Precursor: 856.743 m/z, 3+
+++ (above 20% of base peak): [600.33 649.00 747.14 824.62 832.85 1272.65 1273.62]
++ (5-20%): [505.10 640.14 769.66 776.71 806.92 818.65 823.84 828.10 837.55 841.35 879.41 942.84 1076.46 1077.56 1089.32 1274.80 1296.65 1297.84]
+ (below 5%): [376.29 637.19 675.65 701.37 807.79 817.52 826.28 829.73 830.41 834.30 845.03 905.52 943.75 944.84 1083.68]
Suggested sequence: (+229.16)-ASLSPM(+15.99)DEPVPDSES(+79.97)PVEK(+229.16) - 80% or (+229.16)-ASLSPM(+15.99)DEPVPDS(+79.97)ESPVEK(+229.16) - 15%
Taxon: Mus musculus | Precursor neutral mass: 2567.207 Da
Peak labels (best match): y1+ = 376.29, y9-H2O++ or y9-NH3++ = 640.14, y9++ = 649.00, y4+ = 701.37, y11++ = 747.14, b8+ = 1076.46, b8+ 13C = 1077.56, b10+ = 1272.65, b10+ 13C = 1273.62, y9+ = 1296.65

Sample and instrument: The sample analysed here came from Mus musculus. The sample: material: striatum; treatment: L-DOPA; extract: phosphopeptide enrichment (Fe-NTA). The enzyme used for digestion was trypsin. Setup: Orbitrap Fusion, CID. Fragments were measured at unit resolution, so match them within 0.5 m/z.